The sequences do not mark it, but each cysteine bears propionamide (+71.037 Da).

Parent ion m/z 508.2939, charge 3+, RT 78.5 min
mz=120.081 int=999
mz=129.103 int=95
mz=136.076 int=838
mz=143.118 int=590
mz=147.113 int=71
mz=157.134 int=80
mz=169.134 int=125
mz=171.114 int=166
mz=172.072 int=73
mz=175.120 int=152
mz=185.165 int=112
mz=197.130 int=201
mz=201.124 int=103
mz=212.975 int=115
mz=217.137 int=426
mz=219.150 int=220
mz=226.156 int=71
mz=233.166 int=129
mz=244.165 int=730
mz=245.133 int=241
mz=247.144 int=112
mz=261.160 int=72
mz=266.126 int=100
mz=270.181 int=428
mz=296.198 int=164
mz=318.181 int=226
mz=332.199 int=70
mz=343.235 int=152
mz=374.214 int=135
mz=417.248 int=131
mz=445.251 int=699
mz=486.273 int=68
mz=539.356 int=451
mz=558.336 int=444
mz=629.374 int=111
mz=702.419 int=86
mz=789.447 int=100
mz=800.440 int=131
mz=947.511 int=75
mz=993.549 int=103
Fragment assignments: 147.113 is y1 +K, 244.165 is y2 +P, 343.235 is y3 +V, 539.356 is y5 +PV, 270.181 is y5^2+, 702.419 is y6 +Y, 789.447 is y7 +S, 993.549 is y9 +GF, 171.114 is b2 +GI, 318.181 is b3 +F, 417.248 is b4 +V, 129.103 is y1-H2O, 226.156 is y2-H2O, 143.118 is a2, 169.134 is int(PV-CO), 197.130 is int(PV), 219.150 is int(FV-CO), 233.166 is int(IF-CO), 247.144 is int(FV), 261.160 is int(IF), 296.198 is int(PVV), 120.081 is imm. F, 136.076 is imm. Y
Peptide: GIFVIGFSYPVVPK
Probability: 99%
Lower-ranked matches: none in contention
PTMs: none; Bond coverage: 10 of 13; Source protein: 2-amino-3-ketobutyrate coenzyme A ligase, mitochondrial (GCAT, Q0P5L8); Protein positions: 370-383; Measured neutral mass: 1521.860 Da

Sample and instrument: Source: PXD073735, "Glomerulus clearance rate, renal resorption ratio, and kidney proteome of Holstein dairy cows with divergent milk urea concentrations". Sample species: Bos taurus. Recorded for this sample: strain: German Holstein; material: kidney cortex and medulla; medium: total mixed ration, 15% crude protein. Protein digestion was performed with trypsin. The mass spectrometer used for acquisition was Q Exactive HF.